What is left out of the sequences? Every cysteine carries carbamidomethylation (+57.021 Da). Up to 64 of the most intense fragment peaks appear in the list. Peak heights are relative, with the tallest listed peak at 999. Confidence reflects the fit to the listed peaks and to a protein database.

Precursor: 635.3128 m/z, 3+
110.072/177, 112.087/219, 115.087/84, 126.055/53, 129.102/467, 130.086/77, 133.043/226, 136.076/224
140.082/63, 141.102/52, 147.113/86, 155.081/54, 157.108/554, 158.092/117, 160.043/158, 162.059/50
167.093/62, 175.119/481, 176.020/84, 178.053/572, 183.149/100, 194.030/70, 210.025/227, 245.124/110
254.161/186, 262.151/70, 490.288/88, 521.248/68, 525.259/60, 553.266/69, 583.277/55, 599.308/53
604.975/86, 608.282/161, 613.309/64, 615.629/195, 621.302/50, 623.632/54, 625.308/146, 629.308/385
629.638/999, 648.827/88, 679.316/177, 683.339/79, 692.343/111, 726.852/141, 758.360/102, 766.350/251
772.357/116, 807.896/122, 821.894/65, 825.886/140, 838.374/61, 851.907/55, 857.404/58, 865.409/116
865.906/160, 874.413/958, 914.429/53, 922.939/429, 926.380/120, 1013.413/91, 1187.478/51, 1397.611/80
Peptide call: RPPRPLSSSCSASCVSR (almost certain)
Theoretical neutral mass: 1902.9152 Da
Mass error: +0.7 ppm
Share of listed intensity explained: 59%
Cleavages seen: 13 of 16
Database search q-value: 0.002
Precursor neutral mass: 1902.917 Da
Peptide ends: one end was not made by the enzyme
Matched peaks:
R-NH3 immonium	112.09
C(cam) immonium	133.04
y1-H2O	157.11
y1-NH3	158.09
y1	175.12
y2-NH3	245.12
b2	254.16
y2	262.15
b4-NH3	490.29
y4	521.25
y16 3+	583.28
y5	608.28
b11 2+	613.31
precursor-H2O 3+	629.31
precursor-NH3 3+	629.64
b12 2+	648.83
y6	679.32
b13-H2O 2+	683.34
b13 2+	692.34
y7	766.35
b14 2+	772.36
b15 2+	821.89
y15 2+	825.89
b16 2+	865.41
y16-NH3 2+	865.91
y16 2+	874.41
y8	926.38
y9	1013.41
y11	1187.48
y13	1397.61

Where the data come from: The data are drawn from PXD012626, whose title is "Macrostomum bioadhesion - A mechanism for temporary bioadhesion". Sampled organism(s): Macrostomum lignano. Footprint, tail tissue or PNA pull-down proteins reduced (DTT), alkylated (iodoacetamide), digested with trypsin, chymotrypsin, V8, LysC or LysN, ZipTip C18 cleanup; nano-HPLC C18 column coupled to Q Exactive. The protease used was trypsin. Recorded with HCD fragmentation (instrument: Q Exactive).